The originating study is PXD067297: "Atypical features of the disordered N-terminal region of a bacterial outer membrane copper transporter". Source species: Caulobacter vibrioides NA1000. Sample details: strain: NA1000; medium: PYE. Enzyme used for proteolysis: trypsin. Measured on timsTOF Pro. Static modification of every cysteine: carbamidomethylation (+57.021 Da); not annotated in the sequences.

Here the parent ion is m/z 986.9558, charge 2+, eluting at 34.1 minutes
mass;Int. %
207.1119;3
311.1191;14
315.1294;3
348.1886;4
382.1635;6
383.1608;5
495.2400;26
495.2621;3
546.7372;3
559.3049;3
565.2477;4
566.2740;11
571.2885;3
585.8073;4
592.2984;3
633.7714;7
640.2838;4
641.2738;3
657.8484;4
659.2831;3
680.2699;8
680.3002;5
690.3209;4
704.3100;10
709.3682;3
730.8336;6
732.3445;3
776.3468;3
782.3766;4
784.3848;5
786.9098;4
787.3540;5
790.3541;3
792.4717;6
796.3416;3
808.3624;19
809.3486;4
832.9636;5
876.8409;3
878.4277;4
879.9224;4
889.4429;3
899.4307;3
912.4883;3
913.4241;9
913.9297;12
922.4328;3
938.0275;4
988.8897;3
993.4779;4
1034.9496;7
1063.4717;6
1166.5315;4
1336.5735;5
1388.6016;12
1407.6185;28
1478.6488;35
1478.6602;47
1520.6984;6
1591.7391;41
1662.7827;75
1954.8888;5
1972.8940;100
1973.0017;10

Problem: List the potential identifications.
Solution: {"AGADFMSKPTGSDAAALAYE": "very strong"}

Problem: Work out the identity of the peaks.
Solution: 311.1191 (y2 +YE); 382.1635 (y3 +A); 495.2400 (y4 +L); 566.2740 (y5 +A); 315.1294 (b4); 680.2699 (b7 +FMS); 808.3624 (b8 +K); 1063.4717 (b11 +PTG); 1336.5735 (b14 +SDA); 1407.6185 (b15 +A); 704.3100 (b15^2); 1478.6602 (b16 +A); 1591.7391 (b17 +L); 1662.7827 (b18 +A); 913.4241 (b19^2 +Y); 913.9297 (y18-H2O^2); 790.3541 (b8-H2O); 730.8336 (b16-H2O^2); 787.3540 (b17-H2O^2); 1972.8940 (parent); 348.1886 (LAY internal)

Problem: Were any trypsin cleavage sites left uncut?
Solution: No missed cleavages.

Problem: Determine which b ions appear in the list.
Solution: b4, b7, b8, b11, b14, b15, b16, b17, b18 and b19.